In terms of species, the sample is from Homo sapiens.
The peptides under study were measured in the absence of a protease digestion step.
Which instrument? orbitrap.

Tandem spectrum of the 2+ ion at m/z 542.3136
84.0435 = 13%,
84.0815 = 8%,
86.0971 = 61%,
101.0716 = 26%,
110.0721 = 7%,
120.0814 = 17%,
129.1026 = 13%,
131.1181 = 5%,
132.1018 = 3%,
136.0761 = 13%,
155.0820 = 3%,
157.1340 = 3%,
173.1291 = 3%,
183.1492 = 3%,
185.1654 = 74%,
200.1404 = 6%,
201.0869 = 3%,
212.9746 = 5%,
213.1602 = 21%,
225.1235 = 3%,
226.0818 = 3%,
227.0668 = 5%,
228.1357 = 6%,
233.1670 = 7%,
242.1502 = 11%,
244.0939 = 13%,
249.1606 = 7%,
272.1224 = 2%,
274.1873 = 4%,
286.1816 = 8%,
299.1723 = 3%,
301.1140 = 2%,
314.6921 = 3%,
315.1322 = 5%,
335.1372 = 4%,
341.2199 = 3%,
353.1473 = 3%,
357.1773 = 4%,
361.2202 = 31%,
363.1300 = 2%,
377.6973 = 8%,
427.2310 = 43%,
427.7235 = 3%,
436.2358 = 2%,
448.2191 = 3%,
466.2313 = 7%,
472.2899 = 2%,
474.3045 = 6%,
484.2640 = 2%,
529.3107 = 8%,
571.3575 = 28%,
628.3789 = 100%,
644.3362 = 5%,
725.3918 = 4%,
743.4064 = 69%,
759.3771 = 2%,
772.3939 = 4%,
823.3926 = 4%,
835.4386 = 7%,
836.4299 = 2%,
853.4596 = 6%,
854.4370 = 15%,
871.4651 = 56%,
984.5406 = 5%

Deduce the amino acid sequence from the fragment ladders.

The precursor at m/z 542.3136 with charge 2+ has a neutral mass of 1082.613 Da.

y ions in order from the C-terminus, measured from water plus a proton (19.018):
y2 274.1873: +255.1695 = possibly R + V
y3 361.2202: +87.0329 = S
y4 474.3045: +113.0843 = L/I
y5 571.3575: +97.0530 = P
y6 628.3789: +57.0214 = G
y7 743.4064: +115.0275 = D
y8 871.4651: +128.0587 = Q
y9 984.5406: +113.0755 = L/I
From the final y ion to the whole peptide (MH+): 99.08 = V

For the b series, read from the N-terminus and start from a proton (1.007):
b2 213.1602: +212.1529 = possibly L/I + V
b3 341.2199: +128.0597 = Q

That gives VLQDGPLS{255.1695}; these steps do not settle the rest. Mass does not tell L from I, so L stands for either.

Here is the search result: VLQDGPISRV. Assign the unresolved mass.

255.1695 Da is RV, whose residues add up to 255.170.
Peptide mass: 1082.608 Da (calculated).

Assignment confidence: confident
Peak identities:
m/z 628.3789: y(6)
m/z 185.1654: a(2)
m/z 743.4064: y(7)
m/z 86.0971: imm(L/I)
m/z 871.4651: y(8)
m/z 427.2310: y(8)-18^2
m/z 361.2202: y(3)
m/z 571.3575: y(5)
m/z 101.0716: imm(Q)
m/z 213.1602: b(2)
m/z 854.4370: y(8)-17
m/z 84.0435: imm(Q-17)
m/z 244.0939: int. QD
m/z 242.1502: int. LQ
m/z 286.1816: y(5)^2
m/z 853.4596: y(8)-18
m/z 474.3045: y(4)
m/z 984.5406: y(9)
m/z 725.3918: y(7)-18
m/z 357.1773: int. LQD
m/z 274.1873: y(2)
m/z 314.6921: y(6)^2
m/z 341.2199: b(3)
m/z 427.7235: y(8)-17^2
m/z 155.0820: int. GP
m/z 436.2358: y(8)^2
m/z 484.2640: y(9)-17^2
m/z 301.1140: int. QDG